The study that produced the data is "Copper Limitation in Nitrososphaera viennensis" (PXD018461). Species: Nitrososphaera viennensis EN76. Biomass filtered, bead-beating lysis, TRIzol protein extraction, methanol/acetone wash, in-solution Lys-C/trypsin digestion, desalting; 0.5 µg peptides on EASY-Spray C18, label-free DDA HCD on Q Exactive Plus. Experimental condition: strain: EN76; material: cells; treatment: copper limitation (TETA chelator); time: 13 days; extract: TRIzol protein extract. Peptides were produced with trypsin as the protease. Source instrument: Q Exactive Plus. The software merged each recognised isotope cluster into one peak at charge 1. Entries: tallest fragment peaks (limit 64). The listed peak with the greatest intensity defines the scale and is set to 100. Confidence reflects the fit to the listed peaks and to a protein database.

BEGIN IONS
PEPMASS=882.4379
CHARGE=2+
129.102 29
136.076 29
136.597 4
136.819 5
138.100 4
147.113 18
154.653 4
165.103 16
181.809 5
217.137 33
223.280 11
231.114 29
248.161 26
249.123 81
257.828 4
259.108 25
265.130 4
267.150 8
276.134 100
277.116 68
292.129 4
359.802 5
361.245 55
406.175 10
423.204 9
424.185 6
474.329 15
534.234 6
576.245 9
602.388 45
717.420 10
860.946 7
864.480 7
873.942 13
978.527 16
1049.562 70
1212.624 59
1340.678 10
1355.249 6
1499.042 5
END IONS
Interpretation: EFFQYANFDGAILTK 99%
PTMs: none
Chemical formula: C84H118N18O24
Mass error: +2.6 ppm
Explained intensity: 80%
Bonds covered: 12 of 14
Protein: Signal recognition particle receptor FtsY (ftsY, A0A060HW94)
Organism: Nitrososphaera viennensis
Precursor neutral mass: 1762.861 Da
Residues whose order the peaks leave open: E1-F2, G10-A11
Peaks accounted for:
- 129.102: y1-H2O
- 136.076: immonium Y
- 147.113: y1
- 248.161: y2
- 249.123: a2
- 259.108: b2-H2O
- 276.134: int. FQ
- 277.116: b2
- 292.129: int. QY
- 361.245: y3
- 406.175: b3-H2O
- 423.204: int. FFQ
- 424.185: b3
- 474.329: y4
- 534.234: b4-H2O
- 602.388: y6
- 717.420: y7
- 864.480: y8
- 978.527: y9
- 1049.562: y10
- 1212.624: y11
- 1340.678: y12